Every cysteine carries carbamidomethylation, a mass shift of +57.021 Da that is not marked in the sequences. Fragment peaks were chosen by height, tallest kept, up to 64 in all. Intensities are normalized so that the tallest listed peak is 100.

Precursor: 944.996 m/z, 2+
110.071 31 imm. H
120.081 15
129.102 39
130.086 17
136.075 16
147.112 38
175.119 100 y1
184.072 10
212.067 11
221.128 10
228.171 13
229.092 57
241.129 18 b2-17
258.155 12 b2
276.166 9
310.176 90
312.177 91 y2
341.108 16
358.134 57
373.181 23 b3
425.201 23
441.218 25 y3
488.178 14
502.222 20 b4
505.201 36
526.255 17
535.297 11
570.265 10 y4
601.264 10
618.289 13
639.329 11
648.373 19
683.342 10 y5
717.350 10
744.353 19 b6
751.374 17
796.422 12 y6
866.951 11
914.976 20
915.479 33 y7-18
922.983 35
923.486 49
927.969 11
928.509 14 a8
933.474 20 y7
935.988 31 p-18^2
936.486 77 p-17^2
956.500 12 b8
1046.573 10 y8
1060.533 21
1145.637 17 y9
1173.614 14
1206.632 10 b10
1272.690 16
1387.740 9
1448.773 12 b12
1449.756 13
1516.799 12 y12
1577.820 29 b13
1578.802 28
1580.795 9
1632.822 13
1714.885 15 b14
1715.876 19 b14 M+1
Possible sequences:
- TRDELEVIHLIEEHR (prob. 0.99)
Mods: none | Formula: C81H133N25O27 | Monoisotopic mass: 1887.9803 Da | Cleavages seen: 12 of 14 | Organism: Homo sapiens | Observed mass: 1887.977 Da | Stretches of unproven order: T1-R2, L5-E6

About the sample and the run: Sample: Homo sapiens. Sample conditions: run type: fraction series; strain: HCCLM3; material: cells; health: hepatocellular carcinoma; method: Q Exactive, data-dependent LC-MS/MS. The fragmentation method was HCD.